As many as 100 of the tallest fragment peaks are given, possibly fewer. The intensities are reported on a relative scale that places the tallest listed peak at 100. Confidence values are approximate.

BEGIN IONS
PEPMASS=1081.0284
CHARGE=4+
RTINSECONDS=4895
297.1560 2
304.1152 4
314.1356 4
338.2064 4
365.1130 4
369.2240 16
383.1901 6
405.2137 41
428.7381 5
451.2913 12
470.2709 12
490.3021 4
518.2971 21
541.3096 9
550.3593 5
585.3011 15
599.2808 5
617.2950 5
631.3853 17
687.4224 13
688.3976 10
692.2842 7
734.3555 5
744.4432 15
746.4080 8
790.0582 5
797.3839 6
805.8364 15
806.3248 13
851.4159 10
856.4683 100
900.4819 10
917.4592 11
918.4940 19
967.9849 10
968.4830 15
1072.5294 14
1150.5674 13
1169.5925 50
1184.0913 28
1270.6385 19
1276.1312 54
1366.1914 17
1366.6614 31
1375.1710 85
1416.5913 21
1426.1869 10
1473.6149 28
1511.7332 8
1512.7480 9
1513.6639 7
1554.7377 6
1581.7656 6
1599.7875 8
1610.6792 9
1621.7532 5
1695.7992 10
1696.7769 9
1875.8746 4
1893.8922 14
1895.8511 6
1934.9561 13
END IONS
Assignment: LYQLLDTAYSESSTPTPSPYATPTHTDITPTDPAFATPPR - 0.90
Intensity explained: 70% | Bond coverage: 18 of 39 | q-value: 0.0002 | Species: Mus musculus | Measured neutral mass: 4320.084 Da | Residues the ladder does not order: L1-Q3, T7-A8, Y9-E11, S12-T14, P15-T16, P17-S18, P19-T22, P23-H25, T26-I28, T31-D32, P33-F35, P38-R40
Peak labels: y3+ (369.2240) | y4+ (470.2709) | y5+ (541.3096) | y8+ (856.4683) | y8++ (428.7381) | y10+ (1072.5294) | y11+ (1169.5925) | y11++ (585.3011) | y12+ (1270.6385) | y15+ (1599.7875) | y18+ (1934.9561) | y18++ (967.9849) | y22++ (1184.0913) | y24++ (1276.1312) | y26++ (1375.1710) | y29++ (1512.7480) | b3+ (405.2137) | b4+ (518.2971) | b5+ (631.3853) | b6+ (746.4080) | b8+ (918.4940) | y36-NH3++ (1893.8922) | b8-H2O+ (900.4819) | b10-H2O+ (1150.5674) | b12-H2O+ (1366.6614) | b14-H2O+ (1554.7377) | a4+ (490.3021) | int SES (304.1152) | int PTD (314.1356) | int PTPS (383.1901) | int PSPYAT (617.2950) | y18++ isotope (968.4830)

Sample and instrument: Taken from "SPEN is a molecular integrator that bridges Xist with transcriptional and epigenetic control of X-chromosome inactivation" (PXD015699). Species sampled: Mus musculus. Experimental condition: material: nuclear extract; extract: GFP-trap immunoprecipitate. enzyme=trypsin. Spectra were recorded on Q Exactive HF-X using HCD fragmentation.